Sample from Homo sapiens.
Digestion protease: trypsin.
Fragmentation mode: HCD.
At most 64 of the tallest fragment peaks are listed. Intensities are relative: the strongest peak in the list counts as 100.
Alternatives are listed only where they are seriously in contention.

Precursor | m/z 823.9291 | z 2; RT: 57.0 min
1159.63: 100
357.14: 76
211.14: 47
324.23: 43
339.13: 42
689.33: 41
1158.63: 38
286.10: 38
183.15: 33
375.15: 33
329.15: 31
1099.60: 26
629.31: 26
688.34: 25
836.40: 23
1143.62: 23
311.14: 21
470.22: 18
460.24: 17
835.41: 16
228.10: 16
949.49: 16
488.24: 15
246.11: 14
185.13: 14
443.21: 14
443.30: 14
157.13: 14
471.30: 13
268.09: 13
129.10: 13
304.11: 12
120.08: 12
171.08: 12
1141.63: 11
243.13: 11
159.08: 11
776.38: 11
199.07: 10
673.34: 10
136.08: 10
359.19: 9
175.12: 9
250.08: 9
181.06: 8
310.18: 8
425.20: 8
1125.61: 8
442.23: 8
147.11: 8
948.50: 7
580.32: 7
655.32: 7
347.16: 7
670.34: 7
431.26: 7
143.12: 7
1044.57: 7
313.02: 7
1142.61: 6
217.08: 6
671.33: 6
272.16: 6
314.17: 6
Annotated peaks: 147.11 y1, 689.33 y6, 836.40 y7, 949.49 y8, 1159.63 y10, 580.32 y10 2+, 217.08 b2, 304.11 b3, 375.15 b4, 488.24 b5, 129.10 y1-H2O, 1142.61 y10-NH3, 199.07 b2-H2O, 286.10 b3-H2O, 357.14 b4-H2O, 470.22 b5-H2O, 347.16 a4, 460.24 a5, 228.10 SSA-H2O internal, 246.11 SSA internal, 272.16 SAL internal, 324.23 LPL internal, 359.19 SSAL internal, 471.30 PLLF internal, 120.08 immonium F
Shortlist:
* ESSALPLLFPC[Carbamidomethyl]GN[Deamidated]LK [almost certain, 98%]
Modified residues: carbamidomethylation on C11 and deamidation on N13 | Molecular formula: C74H119N17O23S | Precursor mass error: +3.1 ppm | Matched intensity: 49% | Bond coverage: 8 of 14 | Organism: Homo sapiens | Order taken from the database: E1-S2, P6-L7, P10-L14